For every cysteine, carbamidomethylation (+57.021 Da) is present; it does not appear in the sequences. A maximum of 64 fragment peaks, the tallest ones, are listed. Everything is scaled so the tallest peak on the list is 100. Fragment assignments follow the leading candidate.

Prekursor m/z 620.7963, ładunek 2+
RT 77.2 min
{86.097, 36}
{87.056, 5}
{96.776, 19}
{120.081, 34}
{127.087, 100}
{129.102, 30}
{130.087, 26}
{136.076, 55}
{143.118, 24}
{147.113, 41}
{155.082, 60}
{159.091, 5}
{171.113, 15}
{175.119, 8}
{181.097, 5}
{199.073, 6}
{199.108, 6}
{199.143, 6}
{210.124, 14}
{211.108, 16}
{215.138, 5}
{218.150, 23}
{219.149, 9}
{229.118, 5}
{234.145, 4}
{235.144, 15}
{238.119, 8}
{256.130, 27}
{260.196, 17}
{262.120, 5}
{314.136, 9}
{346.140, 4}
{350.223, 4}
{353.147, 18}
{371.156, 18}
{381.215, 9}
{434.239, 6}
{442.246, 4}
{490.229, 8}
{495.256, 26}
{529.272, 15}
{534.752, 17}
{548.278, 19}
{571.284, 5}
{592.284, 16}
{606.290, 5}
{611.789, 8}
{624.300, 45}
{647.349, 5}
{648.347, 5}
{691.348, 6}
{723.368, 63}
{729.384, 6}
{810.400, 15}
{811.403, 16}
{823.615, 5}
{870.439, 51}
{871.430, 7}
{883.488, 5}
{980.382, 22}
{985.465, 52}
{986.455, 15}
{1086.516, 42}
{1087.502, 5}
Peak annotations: 87.056 (immonium N); 120.081 (immonium F); 127.087 (a2); 129.102 (y1-H2O); 130.087 (y1-NH3); 136.076 (immonium Y); 147.113 (y1); 155.082 (b2); 171.113 (internal PT-CO); 181.097 (internal PT-H2O); 199.108 (internal PT); 211.108 (internal VE-H2O); 218.150 (y2); 229.118 (internal VE); 238.119 (b3-H2O); 256.130 (b3); 314.136 (internal PTD); 353.147 (b4-H2O); 371.156 (b4); 381.215 (y3); 490.229 (internal FVEN); 495.256 (y4); 534.752 (y9-H2O^2+); 592.284 (y10^2+); 606.290 (y5-H2O); 611.789 (prec-H2O^2+); 624.300 (y5); 723.368 (y6); 870.439 (y7); 985.465 (y8); 1086.516 (y9)
Best match: GPTDFVENYAK
Match confidence: firm, 99%
PTMs: none
Chemical formula: C56H81N13O19
Mass error: +0.7 ppm
Explained intensity: 71%
Backbone bonds with an ion: 10 of 10
From protein: Thymidine phosphorylase (deoA, Q8XB35)
Protein positions: 322-332
Taxon: Escherichia coli

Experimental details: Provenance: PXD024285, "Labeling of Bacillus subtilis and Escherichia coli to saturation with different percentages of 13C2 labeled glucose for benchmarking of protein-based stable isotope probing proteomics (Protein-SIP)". Species in the dataset: Escherichia coli and Bacillus subtilis subsp. subtilis 6051-HGW. Cell pellets lysed in SDS/DTT buffer at 95 °C, FASP tryptic digestion; 400-800 ng peptides on C18 precolumn and 50 cm PepMap C18 column, 140 min gradient, Q Exactive Plus, MS1 resolution 70,000, data-dependent MS/MS. Experimental condition: strain: K12; material: cells; medium: M9 minimal medium with glucose; treatment: glucose-2-13C labeling; dose: 0% 13C2 glucose (natural abundance). The digest was prepared with trypsin. Acquisition: HCD on Q Exactive Plus.